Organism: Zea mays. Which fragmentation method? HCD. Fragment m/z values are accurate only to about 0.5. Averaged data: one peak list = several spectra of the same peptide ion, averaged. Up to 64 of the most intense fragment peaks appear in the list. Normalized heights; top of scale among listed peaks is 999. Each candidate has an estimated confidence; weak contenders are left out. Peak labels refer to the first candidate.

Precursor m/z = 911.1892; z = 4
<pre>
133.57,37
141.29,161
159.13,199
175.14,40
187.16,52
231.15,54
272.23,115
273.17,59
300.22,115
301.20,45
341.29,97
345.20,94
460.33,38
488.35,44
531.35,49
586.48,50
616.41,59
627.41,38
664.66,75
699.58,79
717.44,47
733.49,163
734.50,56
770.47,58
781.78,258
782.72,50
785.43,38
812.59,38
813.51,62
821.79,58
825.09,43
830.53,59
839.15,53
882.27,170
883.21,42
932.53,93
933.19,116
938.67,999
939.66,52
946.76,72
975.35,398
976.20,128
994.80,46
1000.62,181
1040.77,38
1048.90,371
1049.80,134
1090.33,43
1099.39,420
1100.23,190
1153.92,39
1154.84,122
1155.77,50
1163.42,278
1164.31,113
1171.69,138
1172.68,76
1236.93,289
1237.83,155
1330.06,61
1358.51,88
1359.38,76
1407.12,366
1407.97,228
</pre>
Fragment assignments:
W immonium	159.13
y1	175.14
a2	272.23
b2	300.22
y3	345.20
b5-17	627.41
y12^2+	664.66
y19^3+	699.58
y7	733.49
y7 M+1	734.50
y14^2+	781.78
b6-17	813.51
y16^2+	882.27
y17^2+	946.76
y18^2+	975.35
y26^3+	1000.62
y19^2+	1048.90
y20^2+	1099.39
y21^2+	1163.42
y11	1171.69
y11 M+1	1172.68
y22^2+	1236.93
y24^2+	1358.51
y25^2+	1407.12
Sequence: IWTENWPGWFQTFGESNPHRPPEDVAFAVAR
Certainty: secure
Modifications: none | Chemical formula: C170H233N45O46 | Calculated mass: 3640.7276 Da | Matched intensity: 51%